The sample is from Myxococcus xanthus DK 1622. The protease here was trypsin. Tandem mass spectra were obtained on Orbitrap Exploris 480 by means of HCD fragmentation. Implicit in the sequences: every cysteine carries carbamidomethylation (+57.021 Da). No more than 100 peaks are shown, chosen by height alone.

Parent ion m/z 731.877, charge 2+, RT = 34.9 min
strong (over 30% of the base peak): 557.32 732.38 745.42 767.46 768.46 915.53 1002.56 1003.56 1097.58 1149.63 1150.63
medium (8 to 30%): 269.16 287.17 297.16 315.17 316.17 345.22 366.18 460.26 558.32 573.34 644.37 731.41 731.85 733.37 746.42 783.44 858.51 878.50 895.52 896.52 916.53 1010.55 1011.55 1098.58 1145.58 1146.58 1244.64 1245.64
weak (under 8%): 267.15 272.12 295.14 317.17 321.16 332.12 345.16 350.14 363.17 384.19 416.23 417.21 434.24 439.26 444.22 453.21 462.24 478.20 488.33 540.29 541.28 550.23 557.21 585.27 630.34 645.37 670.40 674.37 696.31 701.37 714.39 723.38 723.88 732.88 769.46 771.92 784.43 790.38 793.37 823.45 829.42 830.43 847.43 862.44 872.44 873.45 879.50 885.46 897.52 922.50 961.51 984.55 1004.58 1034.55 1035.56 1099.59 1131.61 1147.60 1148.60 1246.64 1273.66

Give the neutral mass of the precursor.
The calculation (m/z − 1.00728) × 2 returns 1461.739 Da.

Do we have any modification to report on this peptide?
Nope.

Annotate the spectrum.
460.26 y3
557.32 y4
670.40 y5
767.46 y6
895.52 y7
1010.55 y8
1097.58 y9
1244.64 y10
366.18 b3
453.21 b4
696.31 b6
540.29 y4-17
878.50 y7-17
550.23 b5-18
723.38 precursor-17^2
332.12 internal FSD-18
350.14 internal FSD
478.20 internal FSDQ
558.32 y4 M+1
723.88 precursor-17^2 M+1
768.46 y6 M+1
769.46 y6 M+2
879.50 y7-17 M+1
1011.55 y8 M+1
1098.58 y9 M+1
1099.59 y9 M+2

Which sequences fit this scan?
AFFSDQPIPWVR
Est. probability: 99%
Alternative assignments: none close
Apparently also in the isolation window: AGSVFSGLTALDLGR/2 at m/z 732.40, with b4 315.17, y3 345.22, b5 462.24, y5 573.34, y6 644.37, y7 745.42, y8 858.51, y9 915.53, y10 1002.56, y11 1149.63